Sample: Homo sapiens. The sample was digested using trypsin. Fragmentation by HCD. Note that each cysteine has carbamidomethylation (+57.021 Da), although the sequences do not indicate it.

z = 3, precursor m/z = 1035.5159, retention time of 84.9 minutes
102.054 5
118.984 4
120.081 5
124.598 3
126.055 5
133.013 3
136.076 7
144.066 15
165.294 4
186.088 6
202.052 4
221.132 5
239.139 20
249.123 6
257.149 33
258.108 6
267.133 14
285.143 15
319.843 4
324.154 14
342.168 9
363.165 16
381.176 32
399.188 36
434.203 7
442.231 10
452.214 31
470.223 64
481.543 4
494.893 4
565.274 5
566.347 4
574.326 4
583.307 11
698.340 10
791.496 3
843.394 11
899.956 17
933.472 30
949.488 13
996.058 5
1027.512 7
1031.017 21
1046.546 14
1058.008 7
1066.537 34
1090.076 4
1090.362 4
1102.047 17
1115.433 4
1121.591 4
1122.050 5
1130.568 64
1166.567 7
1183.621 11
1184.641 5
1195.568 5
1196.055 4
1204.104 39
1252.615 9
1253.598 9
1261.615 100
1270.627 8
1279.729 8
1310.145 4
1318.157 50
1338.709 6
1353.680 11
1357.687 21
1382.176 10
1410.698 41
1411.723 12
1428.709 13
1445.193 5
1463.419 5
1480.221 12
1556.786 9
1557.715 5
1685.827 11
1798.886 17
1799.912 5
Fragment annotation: 574.33 = y5+ | 933.47 = y9+ | 1046.55 = y10+ +I | 1183.62 = y11+ +H | 1270.63 = y12+ +S | 1357.69 = y13+ +S | 1428.71 = y14+ +A | 1556.79 = y15+ +Q | 1685.83 = y16+ +E | 1798.89 = y17+ +L | 899.96 = y17++ | 949.49 = y18++ +V | 1031.02 = y19++ +Y | 1066.54 = y20++ +A | 1102.05 = y21++ +A | 1130.57 = y22++ +G | 1204.10 = y23++ +F | 1261.62 = y24++ +D | 1318.16 = y25++ +I | 1353.68 = y26++ +A | 1382.18 = y27++ +G | 1410.70 = y28++ +G | 285.14 = b2+ +[Acetyl]-EL | 342.17 = b3+ +G | 399.19 = b4+ +G | 470.22 = b5+ +A | 583.31 = b6+ +I | 698.34 = b7+ +D | 1252.62 = y12-H2O+ | 1058.01 = y20-NH3++ | 1122.05 = y22-NH3++ | 1195.57 = y23-NH3++ | 267.13 = b2-H2O+ | 324.15 = b3-H2O+ | 381.18 = b4-H2O+ | 452.21 = b5-H2O+ | 144.07 = a1+ | 257.15 = a2+ | 442.23 = a5+ | 186.09 = GGA internal | 258.11 = EQ internal | 363.17 = GAAY internal | 102.05 = imm. E | 120.08 = imm. F | 136.08 = imm. Y
Possible identities: {"[Acetyl]-ELGGAIDFGAAYVLEQASSHIGNSTQATVR": "almost certain, 99%"}
Modifications: acetylation on the N-terminus; Elemental formula: C134H210N38O47; Explained intensity: 81%; Bond coverage: 21 of 29; Source protein: Atlastin-3 (ATL3, Q6DD88); Taxon: Homo sapiens